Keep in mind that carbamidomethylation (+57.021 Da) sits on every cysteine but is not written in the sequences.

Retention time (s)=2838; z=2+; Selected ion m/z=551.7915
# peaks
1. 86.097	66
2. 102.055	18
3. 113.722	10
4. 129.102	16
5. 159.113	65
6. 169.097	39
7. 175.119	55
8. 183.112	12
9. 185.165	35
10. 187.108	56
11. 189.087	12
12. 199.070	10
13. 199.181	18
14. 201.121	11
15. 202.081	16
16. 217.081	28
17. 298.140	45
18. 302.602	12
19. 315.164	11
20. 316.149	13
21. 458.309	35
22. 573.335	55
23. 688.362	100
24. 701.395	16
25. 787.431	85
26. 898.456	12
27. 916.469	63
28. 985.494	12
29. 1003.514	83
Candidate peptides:
  VSEVDDALVR, confident
PTMs: none
Chemical formula: C46H79N13O18
Calculated mass: 1101.5666 Da
Explained intensity: 84%
Backbone bonds with an ion: 7 of 9
Assigned peaks: immonium L/I at 86.10, immonium E at 102.06, a2 at 159.11, b2-H2O at 169.10, y1 at 175.12, b2 at 187.11, int(SE-CO) at 189.09, int(SE-H2O) at 199.07, int(SE) at 217.08, b3-H2O at 298.14, b3 at 316.15, y4 at 458.31, y5 at 573.34, y6 at 688.36, y7 at 787.43, y8-H2O at 898.46, y8 at 916.47, y9-H2O at 985.49, y9 at 1003.51

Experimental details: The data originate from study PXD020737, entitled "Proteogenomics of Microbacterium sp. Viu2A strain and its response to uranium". The biological material was derived from Microbacterium sp. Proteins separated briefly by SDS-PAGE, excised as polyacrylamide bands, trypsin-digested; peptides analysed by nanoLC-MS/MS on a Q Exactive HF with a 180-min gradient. The sample: strain: Viu2A. Protein digestion was performed with trypsin. Spectra from Q Exactive HF.